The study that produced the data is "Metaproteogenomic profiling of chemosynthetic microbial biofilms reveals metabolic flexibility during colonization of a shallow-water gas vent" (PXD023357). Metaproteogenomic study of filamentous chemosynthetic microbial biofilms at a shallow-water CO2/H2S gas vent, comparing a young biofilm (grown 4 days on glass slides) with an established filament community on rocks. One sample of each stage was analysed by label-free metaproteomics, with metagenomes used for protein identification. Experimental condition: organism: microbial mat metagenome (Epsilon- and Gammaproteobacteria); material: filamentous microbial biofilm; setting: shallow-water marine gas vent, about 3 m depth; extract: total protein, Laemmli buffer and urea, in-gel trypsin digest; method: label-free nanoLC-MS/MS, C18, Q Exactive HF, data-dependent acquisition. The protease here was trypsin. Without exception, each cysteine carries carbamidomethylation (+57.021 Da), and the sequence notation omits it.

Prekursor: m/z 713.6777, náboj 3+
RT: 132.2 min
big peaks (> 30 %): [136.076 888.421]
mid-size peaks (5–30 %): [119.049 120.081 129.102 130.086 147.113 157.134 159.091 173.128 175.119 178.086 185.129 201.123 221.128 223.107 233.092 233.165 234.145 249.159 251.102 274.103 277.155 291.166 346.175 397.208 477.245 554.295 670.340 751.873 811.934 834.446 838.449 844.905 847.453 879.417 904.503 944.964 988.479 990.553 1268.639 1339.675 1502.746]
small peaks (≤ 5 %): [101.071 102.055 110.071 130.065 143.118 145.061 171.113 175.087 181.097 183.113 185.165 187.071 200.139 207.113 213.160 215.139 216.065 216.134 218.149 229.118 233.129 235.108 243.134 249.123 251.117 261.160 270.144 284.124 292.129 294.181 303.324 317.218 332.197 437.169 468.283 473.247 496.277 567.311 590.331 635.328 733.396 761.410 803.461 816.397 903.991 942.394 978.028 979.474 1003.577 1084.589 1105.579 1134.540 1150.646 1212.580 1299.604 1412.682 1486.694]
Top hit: YSLSGEYAYDRPFLWGSK (0.99)
PTMs: none
Elemental formula: C101H139N23O29
Calculated monoisotopic mass: 2138.0109 Da
Intensity explained: 70%
Bonds covered: 16 of 17
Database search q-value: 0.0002
Neutral mass: 2138.011 Da
Order not fixed by the main ion series: P12-F13
Marked peaks: 102.055 -> immonium E; 120.081 -> immonium F; 129.102 -> y1-H2O; 130.086 -> y1-NH3; 136.076 -> immonium Y; 145.061 -> int. SG; 147.113 -> y1; 159.091 -> immonium W; 173.128 -> int. SL-CO; 183.113 -> int. SL-H2O; 187.071 -> int. GE; 201.123 -> int. SL; 207.113 -> int. YA-CO; 216.134 -> y2-H2O; 223.107 -> a2; 233.092 -> b2-H2O; 233.165 -> int. FL-CO; 234.145 -> y2; 235.108 -> int. YA; 251.102 -> b2; 261.160 -> int. FL; 274.103 -> int. SGE; 291.166 -> y3; 346.175 -> b3-H2O; 437.169 -> int. SGEY; 477.245 -> y4; 590.331 -> y5; 670.340 -> y11++; 751.873 -> y12++; 816.397 -> y13++; 834.446 -> y7; 844.905 -> y14++; 879.417 -> y15-H2O++; 888.421 -> y15++; 944.964 -> y16++; 979.474 -> y17-H2O++; 988.479 -> y17++; 990.553 -> y8; 1105.579 -> y9; 1268.639 -> y10; 1339.675 -> y11; 1502.746 -> y12